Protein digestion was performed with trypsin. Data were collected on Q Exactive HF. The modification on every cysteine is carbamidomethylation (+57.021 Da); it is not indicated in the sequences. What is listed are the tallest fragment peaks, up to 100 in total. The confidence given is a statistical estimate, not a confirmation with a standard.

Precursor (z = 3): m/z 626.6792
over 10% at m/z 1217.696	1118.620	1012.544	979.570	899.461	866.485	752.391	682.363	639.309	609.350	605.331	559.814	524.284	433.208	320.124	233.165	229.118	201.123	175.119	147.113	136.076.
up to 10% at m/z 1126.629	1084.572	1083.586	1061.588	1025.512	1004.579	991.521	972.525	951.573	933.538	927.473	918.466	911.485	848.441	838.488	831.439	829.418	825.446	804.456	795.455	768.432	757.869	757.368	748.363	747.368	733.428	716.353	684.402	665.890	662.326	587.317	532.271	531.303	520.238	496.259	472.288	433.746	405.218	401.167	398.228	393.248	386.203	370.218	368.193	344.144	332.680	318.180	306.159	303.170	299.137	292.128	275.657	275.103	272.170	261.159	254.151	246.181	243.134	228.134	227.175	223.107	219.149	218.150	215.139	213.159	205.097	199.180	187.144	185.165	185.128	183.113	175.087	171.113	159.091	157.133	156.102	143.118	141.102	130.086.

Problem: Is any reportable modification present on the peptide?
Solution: Negative.

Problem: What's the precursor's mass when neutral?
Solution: In daltons, 1877.016, from (m/z − 1.00728) × 3.

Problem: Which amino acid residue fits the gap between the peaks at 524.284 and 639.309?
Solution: Between the peaks lies a gap of 115.025, matching aspartate (D), for which the residue mass is 115.027.

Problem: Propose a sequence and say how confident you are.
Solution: RVNPTNLALFIDSYVR
Conf.: 0.99
Close rivals: none close

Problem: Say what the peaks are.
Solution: {"imm(Y)": 136.076, "y1": 175.119, "b5-H2O²⁺": 275.657, "b6-H2O²⁺": 332.680, "b3": 370.218, "b7²⁺": 398.228, "b8²⁺": 433.746, "y4": 524.284, "y5": 639.309, "b6": 682.363, "y6": 752.391, "b7": 795.455, "a8": 838.488, "b8": 866.485, "y7": 899.461, "a9": 951.573, "b9": 979.570, "y8": 1012.544, "y9": 1083.586, "b10": 1126.629}
Probable second peptide in the scan: DIDGFLVGGASLKPDFVK, charge 3, m/z 626.67; its peaks: y1 147.113, b2 229.118, y2 246.181, b3 344.144, y3 393.248, b4 401.167, y5 605.331, y6 733.428, y8 933.538, y9 1004.579, y11 1118.620, y12 1217.696